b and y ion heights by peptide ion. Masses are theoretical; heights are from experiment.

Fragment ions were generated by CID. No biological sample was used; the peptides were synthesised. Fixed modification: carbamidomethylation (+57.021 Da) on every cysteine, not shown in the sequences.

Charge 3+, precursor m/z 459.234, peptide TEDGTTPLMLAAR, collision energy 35
159.10=1% [y3++];
175.12=7% [y1+];
215.64=19% [y4++];
231.10=8% [b2+];
246.16=43% [y2+];
281.16=43% [y5++];
317.19=100% [y3+];
337.70=2% [y6++];
346.12=11% [b3+];
386.23=52% [y7++];
403.15=7% [b4+];
430.28=95% [y4+];
436.75=5% [y8++];
487.28=1% [y9++];
504.19=2% [b5+];
515.79=1% [y10++];
561.32=93% [y5+];
573.30=2% [y11++];
605.24=2% [b6+];
674.40=8% [y6+];
702.29=1% [b7+];
771.45=5% [y7+];
815.38=4% [b8+];
946.42=1% [b9+];
1059.50=1% [b10+]

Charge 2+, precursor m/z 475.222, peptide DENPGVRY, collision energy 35
182.08=6% [y1+];
245.08=38% [b2+];
296.17=7% [y5++];
338.18=17% [y2+];
353.19=31% [y6++];
359.12=31% [b3+];
384.69=6% [b7++];
417.71=2% [y7++];
437.25=3% [y3+];
456.17=3% [b4+];
494.27=7% [y4+];
513.19=1% [b5+];
591.32=100% [y5+];
612.26=8% [b6+];
705.37=46% [y6+];
768.36=9% [b7+];
834.41=1% [y7+]

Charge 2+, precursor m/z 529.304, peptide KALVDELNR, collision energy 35
175.12=9% [y1+];
200.14=7% [b2+];
264.16=1% [b5++];
266.15=1% [y4++];
289.16=5% [y2+];
313.22=11% [b3+];
373.20=2% [y6++];
385.23=3% [b7++];
402.25=20% [y3+];
412.29=23% [b4+];
429.74=3% [y7++];
442.25=2% [b8++];
465.26=4% [y8++];
531.29=1% [y4+];
646.32=89% [y5+];
656.36=7% [b6+];
745.38=67% [y6+];
769.45=5% [b7+];
858.47=87% [y7+];
883.49=5% [b8+];
929.51=100% [y8+]